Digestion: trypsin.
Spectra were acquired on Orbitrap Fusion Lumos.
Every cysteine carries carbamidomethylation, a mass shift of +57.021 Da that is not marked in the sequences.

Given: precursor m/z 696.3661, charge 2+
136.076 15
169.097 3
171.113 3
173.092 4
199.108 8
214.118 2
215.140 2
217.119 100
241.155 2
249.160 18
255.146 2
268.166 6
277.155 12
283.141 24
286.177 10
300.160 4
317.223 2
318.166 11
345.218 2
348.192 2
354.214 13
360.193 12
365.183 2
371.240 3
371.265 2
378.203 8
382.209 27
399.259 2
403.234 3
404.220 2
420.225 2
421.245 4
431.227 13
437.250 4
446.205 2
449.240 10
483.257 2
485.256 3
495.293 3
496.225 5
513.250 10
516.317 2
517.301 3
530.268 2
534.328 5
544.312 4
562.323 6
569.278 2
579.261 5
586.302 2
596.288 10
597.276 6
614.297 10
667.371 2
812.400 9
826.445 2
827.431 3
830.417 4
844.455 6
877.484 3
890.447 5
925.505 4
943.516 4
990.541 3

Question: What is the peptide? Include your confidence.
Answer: YLTALPANVMTPT
Assignment confidence: 99%

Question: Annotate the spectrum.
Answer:
- y2 +PT, 217.119
- y3 +T, 318.166
- y8, 830.417
- b2 +YL, 277.155
- b3 +T, 378.203
- b4 +A, 449.240
- b5 +L, 562.323
- b8 +PAN, 844.455
- y2-H2O, 199.108
- y5-H2O, 530.268
- y8-H2O, 812.400
- b3-H2O, 360.193
- b4-H2O, 431.227
- b5-H2O, 544.312
- b8-H2O, 826.445
- b8-NH3, 827.431
- a2, 249.160
- a4, 421.245
- a5, 534.328
- int. PA, 169.097
- int. TA, 173.092
- int. NV, 214.118
- int. LT, 215.140
- int. LTA-H2O, 268.166
- int. PAN, 283.141
- int. LTA, 286.177
- int. PANV, 382.209
- int. LTAL, 399.259
- int. NVMT, 446.205
- int. PANVM, 513.250
- int. PANVMT, 614.297
- Imm-Y, 136.076

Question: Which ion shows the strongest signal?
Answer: It is y2 at m/z 217.119: the last 2 residues (PT), charge 1+.

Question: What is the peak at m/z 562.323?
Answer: The ion b5 accounts for m/z 562.323: the first 5 residues (YLTAL), charge 1+.

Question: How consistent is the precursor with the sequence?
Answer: Theoretical m/z = 696.3656, thus error = +0.7 ppm.

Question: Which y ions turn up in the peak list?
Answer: y2, y3 and y8.